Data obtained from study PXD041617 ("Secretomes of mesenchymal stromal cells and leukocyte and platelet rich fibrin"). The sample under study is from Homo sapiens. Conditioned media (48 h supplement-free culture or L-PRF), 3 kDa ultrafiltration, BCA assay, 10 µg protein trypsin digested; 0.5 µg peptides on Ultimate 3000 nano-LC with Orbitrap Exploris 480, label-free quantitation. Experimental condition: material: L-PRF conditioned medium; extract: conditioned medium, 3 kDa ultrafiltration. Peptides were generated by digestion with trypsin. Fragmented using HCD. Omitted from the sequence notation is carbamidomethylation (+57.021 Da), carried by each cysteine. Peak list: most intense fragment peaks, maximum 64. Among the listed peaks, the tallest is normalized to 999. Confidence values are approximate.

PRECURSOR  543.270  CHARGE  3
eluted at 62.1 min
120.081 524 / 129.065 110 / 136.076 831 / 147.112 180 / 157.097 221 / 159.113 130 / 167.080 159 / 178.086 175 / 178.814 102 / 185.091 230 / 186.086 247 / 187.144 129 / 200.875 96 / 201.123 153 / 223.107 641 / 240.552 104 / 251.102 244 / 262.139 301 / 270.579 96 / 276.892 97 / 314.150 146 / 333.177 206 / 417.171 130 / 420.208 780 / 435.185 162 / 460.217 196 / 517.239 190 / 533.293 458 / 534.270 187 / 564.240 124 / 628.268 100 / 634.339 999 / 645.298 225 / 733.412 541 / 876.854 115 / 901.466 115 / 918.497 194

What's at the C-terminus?
K, that is, lysine.

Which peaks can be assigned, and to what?
m/z 147.112: y1 +K
m/z 262.139: y2 +D
m/z 333.177: y3 +A
m/z 420.208: y4 +S
m/z 533.293: y5 +I
m/z 634.339: y6 +T
m/z 733.412: y7 +V
m/z 918.497: y9 +GQ
m/z 251.102: b2 +YS
m/z 435.185: b4 +PS
m/z 901.466: y9-NH3
m/z 417.171: b4-H2O
m/z 564.240: b5-H2O
m/z 223.107: a2
m/z 157.097: internal-SP-CO
m/z 167.080: internal-SP-H2O
m/z 185.091: internal-SP
m/z 186.086: internal-QG
m/z 201.123: internal-VT
m/z 460.217: internal-PSFQ
m/z 517.239: internal-PSFQG
m/z 645.298: internal-PSFQGQ
m/z 120.081: imm. F
m/z 136.076: imm. Y

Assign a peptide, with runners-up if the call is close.
YSPSFQGQVTISADK (high, 99%)

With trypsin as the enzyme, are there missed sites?
Missed cleavages: none.

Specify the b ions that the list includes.
b2 and b4.

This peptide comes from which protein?
Immunoglobulin heavy variable 5-51 (IGHV5-51, A0A0C4DH38), residues 79 to 93.

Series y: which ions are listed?
y1, y2, y3, y4, y5, y6, y7 and y9.